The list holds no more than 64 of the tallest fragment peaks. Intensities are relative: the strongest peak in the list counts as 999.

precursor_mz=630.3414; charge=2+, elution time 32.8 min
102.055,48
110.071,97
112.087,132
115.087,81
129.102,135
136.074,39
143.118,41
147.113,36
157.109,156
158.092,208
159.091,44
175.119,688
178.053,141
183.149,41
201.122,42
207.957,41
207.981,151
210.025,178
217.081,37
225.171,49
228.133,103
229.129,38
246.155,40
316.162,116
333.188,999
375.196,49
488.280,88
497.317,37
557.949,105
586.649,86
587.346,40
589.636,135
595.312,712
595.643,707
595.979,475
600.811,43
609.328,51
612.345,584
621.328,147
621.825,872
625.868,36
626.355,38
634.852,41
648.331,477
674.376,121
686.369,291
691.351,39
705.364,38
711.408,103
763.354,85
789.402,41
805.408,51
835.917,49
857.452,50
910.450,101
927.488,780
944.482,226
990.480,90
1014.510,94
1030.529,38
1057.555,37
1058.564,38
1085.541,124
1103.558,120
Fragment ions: 175.119 = y1, 246.155 = y2, 333.188 = y3, 648.331 = y6, 763.354 = y7, 990.480 = y9, 1103.558 = y10, 497.317 = b4, 612.345 = b5, 711.408 = b6, 927.488 = b8, 1014.510 = b9, 1085.541 = b10, 157.109 = y1-H2O, 158.092 = y1-NH3, 229.129 = y2-NH3, 316.162 = y3-NH3, 595.312 = b5-NH3, 910.450 = b8-NH3, 1057.555 = a10, 621.328 = prec-H2O++, 621.825 = prec-NH3++, 201.122 = VT internal, 217.081 = TD internal, 228.133 = LN internal, 112.087 = immonium R-NH3, 1058.564 = a10 isotope
First choice: RLNLDVTDSAR
Confidence in the match: 0.99
Next best: none
Elemental formula: C51H90N18O19
Mass error: +4.2 ppm
Intensity explained: 64%
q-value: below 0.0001
Protein's organism: Amycolatopsis mediterranei
Neutral mass: 1258.668 Da
Residues whose order the peaks leave open: N3-L4, T7-D8

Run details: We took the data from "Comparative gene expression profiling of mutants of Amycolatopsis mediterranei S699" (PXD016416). organism=Amycolatopsis mediterranei S699. Sample conditions: material: cells. Digestion protease: trypsin. Mass spectrometer: Q Exactive.